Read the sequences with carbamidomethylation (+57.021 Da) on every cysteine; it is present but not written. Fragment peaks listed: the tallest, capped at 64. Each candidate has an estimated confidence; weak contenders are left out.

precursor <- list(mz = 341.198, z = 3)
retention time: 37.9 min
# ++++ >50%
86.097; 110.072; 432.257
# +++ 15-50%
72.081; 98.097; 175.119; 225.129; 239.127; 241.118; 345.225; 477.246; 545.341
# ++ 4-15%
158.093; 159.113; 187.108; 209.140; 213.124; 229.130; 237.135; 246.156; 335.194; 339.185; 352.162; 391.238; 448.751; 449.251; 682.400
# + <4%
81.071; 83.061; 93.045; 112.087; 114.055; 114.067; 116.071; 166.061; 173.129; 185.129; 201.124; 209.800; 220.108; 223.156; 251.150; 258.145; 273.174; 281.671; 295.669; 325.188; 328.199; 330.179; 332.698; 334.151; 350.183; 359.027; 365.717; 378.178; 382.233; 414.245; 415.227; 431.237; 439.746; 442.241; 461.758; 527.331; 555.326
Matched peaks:
175.12	y1
246.16	y2
345.23	y3
432.26	y4
545.34	y5
273.17	y5²⁺
682.40	y6
391.24	y7²⁺
448.75	y8²⁺
241.12	b2
477.25	b4
239.13	b4²⁺
295.67	b5²⁺
339.19	b6²⁺
158.09	y1-NH3
229.13	y2-NH3
328.20	y3-NH3
414.25	y4-H2O
415.23	y4-NH3
527.33	y5-H2O
332.70	y6-H2O²⁺
382.23	y7-H2O²⁺
439.75	y8-H2O²⁺
330.18	b6-H2O²⁺
98.10	a1
213.12	a2
449.25	a4
335.19	prec-H2O³⁺
159.11	internal-SV-CO
173.13	internal-LS-CO
187.11	internal-SV
201.12	internal-LS
209.14	internal-VH-CO
223.16	internal-HL-CO
237.14	internal-VH
251.15	internal-HL
258.15	internal-SVA
352.16	internal-DVH
72.08	imm V
86.10	imm L/I
110.07	imm H
112.09	imm R-NH3
Likeliest peptide: (+26)-VDVHLSVAR
Probability correct: 85%
Calculated mass: 1020.5716 Da
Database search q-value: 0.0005
Protein match: Ribosome hibernation promotion factor (hpf, P74518)
Precursor neutral mass: 1020.572 Da

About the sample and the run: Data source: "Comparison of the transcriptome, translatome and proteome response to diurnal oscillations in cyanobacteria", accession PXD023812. The sample was obtained from Synechocystis sp. PCC 6803 substr. GT-I. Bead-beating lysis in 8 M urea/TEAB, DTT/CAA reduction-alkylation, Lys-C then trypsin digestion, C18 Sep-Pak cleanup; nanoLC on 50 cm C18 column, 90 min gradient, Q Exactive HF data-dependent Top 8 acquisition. Digested with trypsin. How were the spectra acquired? On Q Exactive HF, using HCD.